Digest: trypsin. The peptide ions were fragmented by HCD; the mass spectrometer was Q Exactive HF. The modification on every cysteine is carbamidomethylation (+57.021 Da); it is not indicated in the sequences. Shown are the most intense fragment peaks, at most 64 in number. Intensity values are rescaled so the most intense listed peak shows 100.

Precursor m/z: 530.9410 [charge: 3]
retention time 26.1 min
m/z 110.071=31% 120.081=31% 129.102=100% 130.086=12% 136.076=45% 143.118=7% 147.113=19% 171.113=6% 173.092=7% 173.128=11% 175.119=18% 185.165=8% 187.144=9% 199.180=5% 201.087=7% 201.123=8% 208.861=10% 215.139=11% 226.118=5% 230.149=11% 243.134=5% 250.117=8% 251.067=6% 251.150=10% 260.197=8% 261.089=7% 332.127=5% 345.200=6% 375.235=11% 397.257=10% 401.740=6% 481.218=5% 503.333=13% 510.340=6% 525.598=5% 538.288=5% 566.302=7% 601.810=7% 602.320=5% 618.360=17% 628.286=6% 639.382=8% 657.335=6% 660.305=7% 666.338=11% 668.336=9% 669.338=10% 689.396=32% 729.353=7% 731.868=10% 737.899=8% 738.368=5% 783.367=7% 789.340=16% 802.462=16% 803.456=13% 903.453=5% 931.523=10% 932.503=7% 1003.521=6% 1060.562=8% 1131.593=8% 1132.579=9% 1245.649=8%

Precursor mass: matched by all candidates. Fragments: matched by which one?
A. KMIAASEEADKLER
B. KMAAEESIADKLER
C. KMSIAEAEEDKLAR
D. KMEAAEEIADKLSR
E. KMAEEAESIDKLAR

D, which is KMEAAEEIADKLSR.

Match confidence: 0.99
Interpreted peaks:
m/z 689.396: y6
m/z 175.119: y1
m/z 618.360: y5
m/z 802.462: y7
m/z 789.340: b7
m/z 503.333: y4
m/z 666.338: y12²⁺
m/z 375.235: y3
m/z 731.868: y13²⁺
m/z 931.523: y8
m/z 1131.593: y10
m/z 1060.562: y9
m/z 601.810: y11²⁺
m/z 660.305: b6
m/z 566.302: y10²⁺
m/z 345.200: y6²⁺
m/z 401.740: y7²⁺
m/z 657.335: y12-H2O²⁺
m/z 332.127: int. MEA